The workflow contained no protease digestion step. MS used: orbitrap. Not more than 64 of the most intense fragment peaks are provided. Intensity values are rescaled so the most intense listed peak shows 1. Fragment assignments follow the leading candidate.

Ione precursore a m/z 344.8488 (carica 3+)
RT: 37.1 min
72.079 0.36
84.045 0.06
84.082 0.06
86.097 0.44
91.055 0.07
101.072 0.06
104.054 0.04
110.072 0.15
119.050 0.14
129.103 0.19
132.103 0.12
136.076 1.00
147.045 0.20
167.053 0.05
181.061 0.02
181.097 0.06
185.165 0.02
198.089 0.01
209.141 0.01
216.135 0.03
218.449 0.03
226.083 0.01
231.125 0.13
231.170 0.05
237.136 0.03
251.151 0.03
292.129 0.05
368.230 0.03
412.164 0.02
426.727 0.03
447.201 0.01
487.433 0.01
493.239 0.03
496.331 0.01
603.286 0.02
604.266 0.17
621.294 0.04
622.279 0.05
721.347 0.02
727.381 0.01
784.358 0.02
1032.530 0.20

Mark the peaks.
132.103 = y1 +I; 231.170 = y2 +V; 368.230 = y3 +H; 496.331 = y4 +K; 292.129 = b2 +YQ; 426.727 = y7-NH3++; 784.358 = b6-H2O; 1032.530 = precursor; 209.141 = internal HV-CO; 237.136 = internal HV; 72.079 = imm(V); 84.045 = imm(Q-NH3); 84.082 = imm(K-NH3); 86.097 = imm(L/I); 101.072 = imm(Q); 104.054 = imm(M); 110.072 = imm(H); 136.076 = imm(Y)

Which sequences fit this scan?
YQNMKHVI
P(correct): 0.99

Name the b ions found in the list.
b2.

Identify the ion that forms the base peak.
Peak at m/z 136.076, assigned imm(Y): the immonium ion of tyrosine.

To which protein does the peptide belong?
snRNA-activating protein complex subunit 1 (SNAPC1, Q16533), residues 187 to 194.